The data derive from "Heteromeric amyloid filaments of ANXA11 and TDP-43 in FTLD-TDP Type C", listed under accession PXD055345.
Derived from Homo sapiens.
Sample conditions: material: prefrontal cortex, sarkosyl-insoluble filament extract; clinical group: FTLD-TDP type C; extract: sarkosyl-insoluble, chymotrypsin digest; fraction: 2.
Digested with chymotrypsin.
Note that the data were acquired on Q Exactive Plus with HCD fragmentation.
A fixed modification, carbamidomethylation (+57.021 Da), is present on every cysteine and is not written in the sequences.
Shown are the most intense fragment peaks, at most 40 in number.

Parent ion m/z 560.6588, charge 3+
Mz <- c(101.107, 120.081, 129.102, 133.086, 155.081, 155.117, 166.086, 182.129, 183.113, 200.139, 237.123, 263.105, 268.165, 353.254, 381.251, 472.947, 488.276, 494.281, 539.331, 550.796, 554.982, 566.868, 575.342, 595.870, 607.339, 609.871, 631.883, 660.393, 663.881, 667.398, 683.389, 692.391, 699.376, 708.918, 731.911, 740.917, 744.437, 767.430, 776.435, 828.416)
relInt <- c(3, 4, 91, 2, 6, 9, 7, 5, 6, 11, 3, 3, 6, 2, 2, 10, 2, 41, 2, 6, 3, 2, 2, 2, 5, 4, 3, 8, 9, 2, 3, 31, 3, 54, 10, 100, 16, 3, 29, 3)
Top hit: KAPGIIPRISVREPM[Oxidation] (0.98)
Modified residues: oxidation on M15
Elemental formula: C74H130N22O20S
Calculated monoisotopic mass: 1678.9552 Da
Protein match: ATP synthase F(1) complex subunit alpha, mitochondrial (ATP5F1A, P25705)
Location: 175-189
Organism: Homo sapiens
Neutral mass: 1678.955 Da
Explained peaks:
263.105  y2
550.796  y9^2
607.339  y10^2
663.881  y11^2
692.391  y12^2
740.917  y13^2
494.281  y13^3
776.435  y14^2
200.139  b2
566.868  b11^2
575.342  y10-64^2
631.883  y11-64^2
660.393  y12-64^2
683.389  y12-18^2
708.918  y13-64^2
731.911  y13-18^2
744.437  y14-64^2
767.430  y14-18^2
182.129  b2-18
183.113  b2-17
101.107  a1
554.982  p-17^3
155.081  internal-PG
268.165  internal-PGI
381.251  internal-PGII